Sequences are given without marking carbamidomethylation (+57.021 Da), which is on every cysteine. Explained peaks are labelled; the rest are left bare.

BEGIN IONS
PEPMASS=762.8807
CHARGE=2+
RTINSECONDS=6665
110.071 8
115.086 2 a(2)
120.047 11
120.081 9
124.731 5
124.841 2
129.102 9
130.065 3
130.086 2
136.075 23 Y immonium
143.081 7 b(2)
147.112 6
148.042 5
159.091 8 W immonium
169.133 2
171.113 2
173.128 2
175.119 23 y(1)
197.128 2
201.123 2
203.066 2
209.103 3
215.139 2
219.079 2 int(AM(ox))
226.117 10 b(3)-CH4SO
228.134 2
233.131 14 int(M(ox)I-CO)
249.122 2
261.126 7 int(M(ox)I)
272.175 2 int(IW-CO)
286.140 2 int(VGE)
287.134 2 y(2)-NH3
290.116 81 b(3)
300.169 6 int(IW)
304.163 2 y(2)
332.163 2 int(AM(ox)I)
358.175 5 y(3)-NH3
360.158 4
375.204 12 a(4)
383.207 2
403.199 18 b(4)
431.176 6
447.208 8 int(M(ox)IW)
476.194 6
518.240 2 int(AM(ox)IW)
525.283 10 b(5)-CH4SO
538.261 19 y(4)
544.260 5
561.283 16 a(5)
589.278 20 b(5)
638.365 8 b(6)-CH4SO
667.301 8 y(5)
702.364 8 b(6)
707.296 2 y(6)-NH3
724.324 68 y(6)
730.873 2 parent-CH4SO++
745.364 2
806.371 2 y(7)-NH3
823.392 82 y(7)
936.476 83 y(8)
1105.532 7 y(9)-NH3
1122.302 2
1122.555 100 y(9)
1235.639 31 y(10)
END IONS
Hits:
* AAM(ox)IWIVGEYAER | firm
Theoretical neutral mass: 1523.7443 Da
Precursor mass error: +1.7 ppm
Matched intensity: 87%
Bonds covered: 10 of 12
Measured neutral mass: 1523.747 Da

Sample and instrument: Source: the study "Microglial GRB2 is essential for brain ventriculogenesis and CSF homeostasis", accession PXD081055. Derived from Mus musculus. Experimental condition: material: whole brain; genotype: microglia-specific Grb2 knockout (Cx3cr1-Cre Grb2 fl/fl); health: hydrocephalus. For digestion, trypsin was used. Setup: Q Exactive Plus, HCD.